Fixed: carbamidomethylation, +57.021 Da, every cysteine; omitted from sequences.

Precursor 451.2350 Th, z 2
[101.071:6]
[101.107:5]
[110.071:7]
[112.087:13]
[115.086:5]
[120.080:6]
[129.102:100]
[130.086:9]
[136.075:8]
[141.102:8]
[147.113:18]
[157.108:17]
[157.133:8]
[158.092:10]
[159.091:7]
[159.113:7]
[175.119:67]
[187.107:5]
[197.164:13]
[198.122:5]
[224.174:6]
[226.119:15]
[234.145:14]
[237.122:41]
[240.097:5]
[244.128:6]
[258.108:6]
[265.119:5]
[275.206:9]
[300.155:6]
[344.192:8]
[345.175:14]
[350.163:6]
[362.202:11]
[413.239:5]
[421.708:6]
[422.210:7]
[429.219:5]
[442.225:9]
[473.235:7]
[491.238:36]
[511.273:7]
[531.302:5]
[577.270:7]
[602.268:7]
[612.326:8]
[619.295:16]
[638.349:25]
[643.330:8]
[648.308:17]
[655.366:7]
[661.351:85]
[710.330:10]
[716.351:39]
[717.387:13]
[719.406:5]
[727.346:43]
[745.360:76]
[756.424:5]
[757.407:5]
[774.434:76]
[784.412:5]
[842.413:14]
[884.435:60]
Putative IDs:
1. RPAWTDR (confidence 0.99)
PTMs: none | Formula: C39H60N14O11 | Monoisotopic mass: 900.4566 Da | Precursor error: -1.3 ppm | Matched intensity: 27% | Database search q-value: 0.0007 | Measured neutral mass: 900.455 Da
Assignments:
* 112.087 = R-NH3 immonium
* 157.108 = y1-H2O
* 158.092 = y1-NH3
* 159.091 = W immonium
* 175.119 = y1
* 442.225 = precursor-H2O^2+
* 511.273 = b4
* 577.270 = y4
* 612.326 = b5
* 648.308 = y5
* 710.330 = b6-NH3
* 727.346 = b6
* 745.360 = y6
Apparently also in the isolation window: KLGLEQSK (2+), giving y1 147.113, y2 234.145, y3 362.202, y6 661.351, b7 756.424, y7 774.434

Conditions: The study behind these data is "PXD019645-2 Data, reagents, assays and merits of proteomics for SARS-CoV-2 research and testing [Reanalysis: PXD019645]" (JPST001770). Proteolysis: trypsin. What were the spectra measured on? Orbitrap Fusion Lumos.